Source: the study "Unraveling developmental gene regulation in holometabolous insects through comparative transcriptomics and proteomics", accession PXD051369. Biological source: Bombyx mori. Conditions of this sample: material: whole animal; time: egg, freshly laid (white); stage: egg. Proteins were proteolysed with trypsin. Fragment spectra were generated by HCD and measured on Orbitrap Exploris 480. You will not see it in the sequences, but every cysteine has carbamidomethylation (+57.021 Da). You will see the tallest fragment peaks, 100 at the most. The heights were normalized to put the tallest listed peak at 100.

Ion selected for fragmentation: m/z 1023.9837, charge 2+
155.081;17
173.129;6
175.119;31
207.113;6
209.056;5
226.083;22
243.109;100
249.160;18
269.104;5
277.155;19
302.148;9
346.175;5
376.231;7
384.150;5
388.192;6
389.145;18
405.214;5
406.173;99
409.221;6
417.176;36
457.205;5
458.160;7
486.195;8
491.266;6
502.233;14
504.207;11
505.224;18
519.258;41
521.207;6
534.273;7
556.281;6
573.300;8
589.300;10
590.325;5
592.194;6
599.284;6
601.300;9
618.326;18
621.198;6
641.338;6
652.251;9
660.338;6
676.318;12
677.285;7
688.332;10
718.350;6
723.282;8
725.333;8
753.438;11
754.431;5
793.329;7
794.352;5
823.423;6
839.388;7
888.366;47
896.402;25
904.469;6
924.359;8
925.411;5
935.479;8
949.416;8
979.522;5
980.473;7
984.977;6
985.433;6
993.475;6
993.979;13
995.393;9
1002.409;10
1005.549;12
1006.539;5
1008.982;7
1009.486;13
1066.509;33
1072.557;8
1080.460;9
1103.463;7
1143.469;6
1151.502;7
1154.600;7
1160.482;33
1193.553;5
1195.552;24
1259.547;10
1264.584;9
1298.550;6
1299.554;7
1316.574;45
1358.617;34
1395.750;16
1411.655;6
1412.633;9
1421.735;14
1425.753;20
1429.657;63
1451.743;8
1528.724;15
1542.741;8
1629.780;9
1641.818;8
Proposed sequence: NQYLVLGVGTNPNGDHMAF (prob. 0.90)
Modified residues: none | Chemical formula: C90H135N25O28S | Theoretical neutral mass: 2045.9629 Da | Cleavages seen: 11 of 18 | Neutral mass: 2045.953 Da | Cleavage: one end was not made by the enzyme | Stretches of unproven order: N1-Q2, P12-D15, H16-F19
Fragment ions: 226.08 -> b(2)-NH3; 243.11 -> b(2); 249.16 -> int YL-CO; 277.16 -> int YL; 384.15 -> int PNGD; 389.15 -> b(3)-NH3; 405.21 -> int QYL; 406.17 -> b(3); 491.27 -> a(4); 502.23 -> b(4)-NH3; 505.22 -> y(4); 519.26 -> b(4); 601.30 -> b(5)-NH3; 618.33 -> b(5); 652.25 -> int PNGDHM; 888.37 -> y(8); 1002.41 -> y(9); 1103.46 -> y(10); 1160.48 -> y(11); 1259.55 -> y(12); 1298.55 -> y(13)-H2O; 1299.55 -> y(13)-NH3; 1316.57 -> y(13); 1411.66 -> y(14)-H2O; 1412.63 -> y(14)-NH3; 1429.66 -> y(14); 1528.72 -> y(15); 1641.82 -> y(16)